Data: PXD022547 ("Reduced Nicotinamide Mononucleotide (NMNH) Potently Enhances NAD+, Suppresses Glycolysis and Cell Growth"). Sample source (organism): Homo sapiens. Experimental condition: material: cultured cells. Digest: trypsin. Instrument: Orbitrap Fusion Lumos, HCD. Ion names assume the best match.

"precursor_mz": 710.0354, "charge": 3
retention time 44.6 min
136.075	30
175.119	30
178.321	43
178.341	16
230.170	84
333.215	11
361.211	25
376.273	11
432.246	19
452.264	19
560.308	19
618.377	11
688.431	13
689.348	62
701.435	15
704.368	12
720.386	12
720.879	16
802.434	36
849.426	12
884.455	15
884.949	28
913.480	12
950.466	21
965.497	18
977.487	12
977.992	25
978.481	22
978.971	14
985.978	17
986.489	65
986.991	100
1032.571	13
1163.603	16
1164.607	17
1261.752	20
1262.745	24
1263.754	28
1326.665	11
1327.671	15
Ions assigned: 175.119: y1; 452.264: y5^2; 1032.571: y6; 1163.603: y7; 1326.665: y8; 720.386: y9^2; 884.455: y12^2; 361.211: b1; 432.246: b2; 560.308: b3; 689.348: b4; 802.434: b5; 965.497: b6; 977.487: b12^2; 333.215: a1; 704.368: p-17^3; 136.075: Y immonium; 230.170: tag ion; 884.949: y12^2 13C; 977.992: b12^2 13C; 1164.607: y7 13C; 1327.671: y8 13C
First choice: (+229.16)-MAQELYMEQK(+229.16)NER, probability 0.99
Modifications: a TMT 6/10/11-plex tag on the N-terminus and a TMT 6/10/11-plex tag on K10; Mass error: -0.7 ppm; Matched intensity: 53%; Bonds covered: 9 of 12; Protein: Eukaryotic translation initiation factor 3 subunit B (EIF3B, P55884); Protein positions: 763-775; Organism: Homo sapiens